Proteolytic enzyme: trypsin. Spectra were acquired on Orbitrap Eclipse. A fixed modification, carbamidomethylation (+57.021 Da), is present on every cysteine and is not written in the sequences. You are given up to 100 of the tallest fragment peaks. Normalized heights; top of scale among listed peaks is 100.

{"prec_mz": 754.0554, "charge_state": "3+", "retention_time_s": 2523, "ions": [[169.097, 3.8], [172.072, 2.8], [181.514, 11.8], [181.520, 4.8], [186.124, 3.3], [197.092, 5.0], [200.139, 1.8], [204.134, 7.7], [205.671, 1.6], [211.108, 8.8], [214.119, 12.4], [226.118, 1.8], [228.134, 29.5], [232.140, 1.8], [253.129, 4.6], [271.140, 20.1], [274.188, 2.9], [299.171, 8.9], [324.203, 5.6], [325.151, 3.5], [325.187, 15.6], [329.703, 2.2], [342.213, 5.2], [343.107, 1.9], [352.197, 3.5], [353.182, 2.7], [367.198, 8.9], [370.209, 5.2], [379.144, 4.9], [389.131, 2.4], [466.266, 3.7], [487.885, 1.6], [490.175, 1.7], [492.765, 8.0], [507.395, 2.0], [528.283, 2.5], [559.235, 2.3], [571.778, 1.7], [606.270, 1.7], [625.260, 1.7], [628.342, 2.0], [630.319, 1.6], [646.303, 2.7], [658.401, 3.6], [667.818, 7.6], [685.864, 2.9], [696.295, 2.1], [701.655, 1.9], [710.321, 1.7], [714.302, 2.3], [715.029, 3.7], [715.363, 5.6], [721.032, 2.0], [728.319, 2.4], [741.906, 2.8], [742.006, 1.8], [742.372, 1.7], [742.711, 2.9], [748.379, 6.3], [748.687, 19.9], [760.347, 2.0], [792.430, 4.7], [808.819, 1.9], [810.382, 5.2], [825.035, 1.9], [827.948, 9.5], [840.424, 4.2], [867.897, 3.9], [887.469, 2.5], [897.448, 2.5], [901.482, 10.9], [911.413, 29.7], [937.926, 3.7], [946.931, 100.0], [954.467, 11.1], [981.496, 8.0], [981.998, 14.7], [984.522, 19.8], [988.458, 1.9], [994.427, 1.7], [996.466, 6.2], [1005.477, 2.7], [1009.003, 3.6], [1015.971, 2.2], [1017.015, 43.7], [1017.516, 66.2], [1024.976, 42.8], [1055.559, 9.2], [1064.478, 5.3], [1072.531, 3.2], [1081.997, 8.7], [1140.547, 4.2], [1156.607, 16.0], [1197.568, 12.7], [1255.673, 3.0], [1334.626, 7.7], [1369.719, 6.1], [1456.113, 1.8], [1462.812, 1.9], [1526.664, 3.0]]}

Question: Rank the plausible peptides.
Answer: VQACFATLNVTAPNDNQLKR (99%)

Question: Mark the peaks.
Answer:
a(2) 200.139
b(2)-17 211.108
b(2) 228.134
b(3) 299.171
y(5)^2 329.703
internal ACF 379.144
y(8)^2 492.765
y(9)^2 528.283
b(5) 606.270
y(11)^2 628.342
y(5) 658.401
y(19)^3 721.032
y(13)^2 741.906
precursor-17^3 748.379
b(7)-18 760.347
y(14)^2 792.430
y(15)^2 827.948
y(7) 887.469
y(16)^2 901.482
y(17)^2 981.496
y(17)^2 13C 981.998
y(8) 984.522
b(9)-17 988.458
b(9) 1005.477
y(18)^2 1017.015
y(18)^2 13C 1017.516
y(9) 1055.559
y(19)-17^2 1072.531
y(10) 1156.607
y(11) 1255.673
y(12) 1369.719